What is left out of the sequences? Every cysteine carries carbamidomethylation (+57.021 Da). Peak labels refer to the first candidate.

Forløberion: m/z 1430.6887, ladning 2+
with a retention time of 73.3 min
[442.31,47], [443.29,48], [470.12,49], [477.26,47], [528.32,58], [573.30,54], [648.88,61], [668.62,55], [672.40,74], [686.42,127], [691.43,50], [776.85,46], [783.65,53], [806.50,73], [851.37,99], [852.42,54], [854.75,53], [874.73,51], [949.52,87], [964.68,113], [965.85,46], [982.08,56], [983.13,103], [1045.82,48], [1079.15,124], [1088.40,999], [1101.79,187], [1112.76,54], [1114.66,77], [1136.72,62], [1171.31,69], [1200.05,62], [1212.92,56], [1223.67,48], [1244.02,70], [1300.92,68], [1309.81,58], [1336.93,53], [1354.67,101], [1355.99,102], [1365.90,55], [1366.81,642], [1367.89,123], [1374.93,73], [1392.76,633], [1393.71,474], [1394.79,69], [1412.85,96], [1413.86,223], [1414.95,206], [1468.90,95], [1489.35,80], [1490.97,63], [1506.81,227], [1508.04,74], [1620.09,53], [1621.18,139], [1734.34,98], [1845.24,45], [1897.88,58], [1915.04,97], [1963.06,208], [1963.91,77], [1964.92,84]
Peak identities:
477.26  y5+
691.43  y7+
851.37  y8+
964.68  y9+
1101.79  y10+
1392.76  y13+
1506.81  y14+
1963.06  y18+
982.08  y18++
1088.40  y20++
1366.81  y25++
686.42  b7+
783.65  b8+
1354.67  b13+
1468.90  b14+
573.30  y6-NH3+
1374.93  y13-H2O+
1079.15  y20-H2O++
1223.67  b12-H2O+
1336.93  b13-H2O+
442.31  a5+
852.42  y8+ iso1
965.85  y9+ iso1
1393.71  y13+ iso1
1963.91  y18+ iso1
Best match: AGDIITDPDTEILNPGHHICTISEGGK
Match confidence: very strong, 99%
Chemical formula: C121H194N34O44S
Calculated mass: 2859.3709 Da
Error: -2.8 ppm
Explained intensity: 61%
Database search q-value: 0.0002
Protein match: DNA-directed RNA polymerase subunit alpha (rpoA, Q1D748)
Position in protein: 119-145
Taxon: Myxococcus xanthus
Measured neutral mass: 2859.363 Da
Order not shown by the fragments: A1-G2, D3-D7, T10-L13, P15-H17, T21-I22, S23-K27

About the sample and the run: Organism: Myxococcus xanthus DK 1622. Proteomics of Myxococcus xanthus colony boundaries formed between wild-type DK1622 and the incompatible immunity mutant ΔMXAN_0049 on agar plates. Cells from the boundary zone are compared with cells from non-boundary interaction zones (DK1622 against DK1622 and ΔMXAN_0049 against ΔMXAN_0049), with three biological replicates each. Sample details: strain: DK1622; material: colony cells from interaction zone; medium: CTT agar (1.5%); pairing: wild type with wild type (non-boundary); genotype: wild type. The sample was digested using trypsin. For these measurements the instrument was LTQ Orbitrap Velos and fragmentation was done by CID. Fragment tolerance: 0.5 m/z.